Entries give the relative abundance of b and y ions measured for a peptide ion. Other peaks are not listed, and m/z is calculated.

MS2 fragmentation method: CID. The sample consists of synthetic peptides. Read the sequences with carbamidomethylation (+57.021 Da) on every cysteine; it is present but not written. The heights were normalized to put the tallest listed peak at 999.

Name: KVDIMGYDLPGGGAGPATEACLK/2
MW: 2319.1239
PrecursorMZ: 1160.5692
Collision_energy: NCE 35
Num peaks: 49
420.228 10 y3
456.282 20 b4
491.265 30 y4
587.322 30 b5
620.307 30 y5
644.344 20 b6
652.321 20 b13^2
687.840 20 b14^2
716.350 10 b15^2
721.355 50 y6
792.392 10 y7
800.395 20 b17^2
807.407 120 b7
838.901 30 y17^2
850.919 10 b18^2
867.412 20 y18^2
889.445 80 y8
915.441 30 b19^2
922.434 410 b8
932.932 20 y19^2
946.466 170 y9
950.959 40 b20^2
989.474 40 y20^2
1017.503 150 y10
1030.974 20 b21^2
1035.518 549 b9
1046.988 20 y21^2
1074.525 110 y11
1087.516 60 b22^2
1096.522 310 y22^2
1131.546 250 y12
1132.571 440 b10
1188.568 70 y13
1189.592 40 b11
1246.614 40 b12
1285.620 999 y14
1303.635 30 b13
1374.672 80 b14
1398.705 370 y15
1431.694 50 b15
1513.732 160 y16
1599.784 40 b17
1676.795 40 y17
1700.831 60 b18
1733.816 110 y18
1829.874 60 b19
1864.857 70 y19
1900.911 20 b20
1977.941 50 y20

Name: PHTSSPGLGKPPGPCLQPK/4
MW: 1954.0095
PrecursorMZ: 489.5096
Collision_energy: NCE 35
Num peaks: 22
235.119 20 b2
244.166 20 y2
304.145 40 b6^2
332.656 70 b7^2
371.699 100 y6^2
372.224 20 y3
389.198 240 b8^2
405.216 10 b13^3
417.709 30 b9^2
431.245 190 y12^3
482.603 669 y14^3
497.263 30 y9^2
510.231 120 b5
511.613 40 y15^3
561.310 50 y10^2
571.291 10 b17^3
589.821 999 y11^2
607.283 50 b6
645.339 10 y5
646.363 180 y12^2
664.305 190 b7
674.874 230 y13^2

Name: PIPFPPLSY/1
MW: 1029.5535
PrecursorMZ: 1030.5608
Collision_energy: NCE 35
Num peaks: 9
308.197 10 b3
479.250 20 y4
552.318 50 b5
576.303 999 y5
723.371 20 y6
762.455 50 b7
820.424 579 y7
849.487 90 b8
933.508 20 y8

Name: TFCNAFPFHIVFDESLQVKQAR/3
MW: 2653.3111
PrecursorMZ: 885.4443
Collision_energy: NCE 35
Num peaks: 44
374.215 20 y3
409.154 10 b3
465.280 20 y8^2
502.310 50 y4
523.197 30 b4
529.801 60 y9^2
561.745 10 b9^2
587.315 20 y10^2
594.234 80 b5
601.378 50 y5
618.287 20 b10^2
660.849 30 y11^2
667.821 20 b11^2
710.383 40 y12^2
729.437 60 y6
741.302 90 b6
766.925 50 y13^2
798.869 40 b13^2
835.455 100 y14^2
838.355 20 b7
842.521 100 y7
863.390 320 b14^2
908.989 30 y15^2
929.553 40 y8
957.515 999 y16^2
963.448 20 b16^2
985.424 30 b8
1027.477 30 b17^2
1031.049 639 y17^2
1058.595 60 y9
1066.568 240 y18^2
1077.012 20 b18^2
1122.483 20 b9
1123.589 350 y19^2
1141.059 20 b19^2
1173.622 30 y10
1203.605 280 y20^2
1205.089 80 b20^2
1235.567 20 b10
1240.607 30 b21^2
1320.691 30 y11
1334.635 10 b11
1419.759 20 y12
1596.730 20 b13

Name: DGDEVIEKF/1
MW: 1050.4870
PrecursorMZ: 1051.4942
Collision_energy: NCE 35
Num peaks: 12
294.181 20 y2
417.125 180 b4
423.224 170 y3
516.194 629 b5
536.308 330 y4
629.278 480 b6
635.376 190 y5
758.320 689 b7
764.419 549 y6
879.446 70 y7
886.415 200 b8
936.467 999 y8

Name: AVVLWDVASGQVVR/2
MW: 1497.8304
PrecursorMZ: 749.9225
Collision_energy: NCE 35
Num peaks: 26
270.181 80 b3
274.187 100 y2
358.706 10 y7^2
373.256 170 y3
383.265 90 b4
501.314 180 y4
558.336 769 y5
569.345 999 b5
615.336 160 y11^2
645.368 689 y6
664.870 180 y12^2
684.372 170 b6
714.404 60 y13^2
716.405 549 y7
783.440 250 b7
815.473 170 y8
854.477 420 b8
930.500 350 y9
941.509 400 b9
998.531 50 b10
1116.580 320 y10
1126.589 170 b11
1225.658 180 b12
1229.664 80 y11
1324.726 230 b13
1328.732 20 y12

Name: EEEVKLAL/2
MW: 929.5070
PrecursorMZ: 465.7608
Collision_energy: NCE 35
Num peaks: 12
132.102 20 y1
203.139 100 y2
259.092 30 b2
316.223 90 y3
336.718 50 y6^2
388.135 30 b3
400.213 80 b7^2
401.239 20 y7^2
444.318 999 y4
543.386 120 y5
672.429 120 y6
799.420 70 b7

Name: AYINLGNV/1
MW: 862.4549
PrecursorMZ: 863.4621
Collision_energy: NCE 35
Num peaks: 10
289.151 20 y3
348.192 30 b3
402.235 90 y4
462.235 280 b4
516.278 400 y5
575.319 659 b5
629.362 260 y6
632.340 300 b6
746.383 999 b7
792.425 10 y7

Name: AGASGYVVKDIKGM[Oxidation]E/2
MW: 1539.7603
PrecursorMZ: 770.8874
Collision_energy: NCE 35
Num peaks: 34
287.135 30 b4
295.096 50 y2
344.156 50 b5
352.117 170 y3
417.229 50 b9^2
418.713 110 y7^2
468.247 20 y8^2
480.212 360 y4
507.220 190 b6
517.781 150 y9^2
531.285 20 b11^2
593.296 689 y5
595.332 130 b12^2
599.313 130 y10^2
606.288 340 b7
623.843 120 b13^2
627.824 170 y11^2
671.340 440 y12^2
697.361 190 b14^2
705.357 310 b8
706.858 490 y13^2
708.323 529 y6
735.369 110 y14^2
833.452 120 b9
836.418 849 y7
935.487 999 y8
948.479 909 b10
1034.555 699 y9
1061.563 899 b11
1189.658 659 b12
1197.618 110 y10
1246.679 90 b13
1254.640 110 y11
1341.672 30 y12

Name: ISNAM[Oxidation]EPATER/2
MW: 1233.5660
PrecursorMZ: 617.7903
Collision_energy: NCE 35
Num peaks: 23
201.123 38 b2
304.162 75 y2
315.166 94 b3
351.674 19 y6^2
386.203 151 b4
405.209 132 y3
425.192 113 y7^2
460.711 113 y8^2
476.246 94 y4
517.732 547 y9^2
533.239 189 b5
561.248 339 y10^2
573.299 999 y5
662.281 302 b6
702.342 584 y6
759.334 57 b7
830.371 57 b8
849.377 641 y7
920.414 245 y8
931.419 57 b9
1034.457 151 y9
1060.462 75 b10
1121.489 57 y10

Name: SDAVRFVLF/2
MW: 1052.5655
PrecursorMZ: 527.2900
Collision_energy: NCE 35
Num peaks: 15
166.086 310 y1
203.066 60 b2
274.103 80 b3
279.170 589 y2
373.172 70 b4
378.239 20 y3
388.208 90 b7^2
426.261 80 y7^2
444.751 689 b8^2
676.341 60 b6
681.408 200 y5
775.410 899 b7
780.477 70 y6
851.514 90 y7
888.494 999 b8

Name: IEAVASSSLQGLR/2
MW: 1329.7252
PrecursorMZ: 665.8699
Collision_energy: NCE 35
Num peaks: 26
243.134 230 b2
288.203 60 y2
314.171 260 b3
337.203 10 y6^2
345.224 380 y3
413.239 250 b4
459.754 20 y9^2
473.283 320 y4
484.277 250 b5
509.288 30 y10^2
544.807 170 y11^2
571.309 120 b6
586.367 220 y5
609.328 50 y12^2
658.341 40 b7
673.399 330 y6
745.373 90 b8
760.431 420 y7
847.463 789 y8
858.457 110 b9
918.500 999 y9
986.515 280 b10
1017.569 180 y10
1043.537 60 b11
1088.606 270 y11
1156.621 230 b12

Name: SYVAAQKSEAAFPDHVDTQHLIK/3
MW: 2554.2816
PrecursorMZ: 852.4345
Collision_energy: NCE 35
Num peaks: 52
251.103 48 b2
260.197 95 y2
350.171 71 b3
370.227 95 y6^2
373.281 238 y3
374.703 71 b7^2
418.219 48 b8^2
421.208 95 b4
477.274 48 y8^2
482.740 71 b9^2
492.245 71 b5
510.340 119 y4
545.804 452 y9^2
553.777 71 b11^2
603.317 95 y10^2
620.304 143 b6
627.312 48 b12^2
638.398 95 y5
651.844 571 y11^2
725.378 357 y12^2
733.352 167 b14^2
739.446 404 y6
748.399 95 b7
760.896 238 y13^2
796.415 428 y14^2
801.881 214 b15^2
835.431 999 b8
854.473 71 y7
904.452 571 y16^2
908.929 571 b17^2
953.541 238 y8
959.453 214 b18^2
964.473 190 b9
968.500 357 y17^2
1023.482 642 b19^2
1032.529 214 y18^2
1035.510 143 b10
1068.048 523 y19^2
1090.600 238 y9
1092.011 262 b20^2
1103.566 737 y20^2
1106.548 262 b11
1148.553 523 b21^2
1153.100 428 y21^2
1205.627 381 y10
1234.632 48 y22^2
1253.616 333 b12
1302.680 595 y11
1449.749 71 y12
1465.696 95 b14
1520.786 24 y13
1591.823 24 y14

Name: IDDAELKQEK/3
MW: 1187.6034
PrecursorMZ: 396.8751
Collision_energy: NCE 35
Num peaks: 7
229.118 70 b2
323.200 180 y5^2
387.721 20 y6^2
423.240 60 y7^2
480.753 400 y8^2
538.267 999 y9^2
544.225 20 b5